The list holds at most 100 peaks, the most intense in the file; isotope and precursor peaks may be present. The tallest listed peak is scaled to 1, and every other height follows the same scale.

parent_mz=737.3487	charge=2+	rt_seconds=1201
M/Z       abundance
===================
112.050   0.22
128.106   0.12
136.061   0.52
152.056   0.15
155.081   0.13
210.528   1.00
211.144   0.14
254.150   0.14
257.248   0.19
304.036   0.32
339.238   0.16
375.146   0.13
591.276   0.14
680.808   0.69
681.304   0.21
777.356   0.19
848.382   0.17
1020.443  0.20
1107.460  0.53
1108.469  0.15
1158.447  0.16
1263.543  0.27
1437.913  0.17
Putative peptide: LPGVSGDAGEGSANSR (0.90)
Modified residues: none | Formula: C58H96N20O25 | Calculated mass: 1472.6855 Da | Error: -1.8 ppm | Source protein: Ubiquitin fusion degradation protein UFD1CY (UFD1CY, A0A125YHC6) | Protein's organism: Toxoplasma gondii | Order not fixed by the main ion series: G3-V4, G6-D7, G9-E10, G11-R16
What each peak is:
680.808,y15 2+
1107.460,y12
1263.543,y14
681.304,y15 2+ iso1
1020.443,y11
777.356,y8
848.382,y9
1108.469,y12 iso1
211.144,b2
254.150,int. PGV
591.276,y6
155.081,int. PG

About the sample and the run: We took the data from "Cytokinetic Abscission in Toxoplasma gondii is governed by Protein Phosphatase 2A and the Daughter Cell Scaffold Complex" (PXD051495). The sample was obtained from Toxoplasma gondii. Proteolysis: trypsin. Acquired on Q Exactive HF.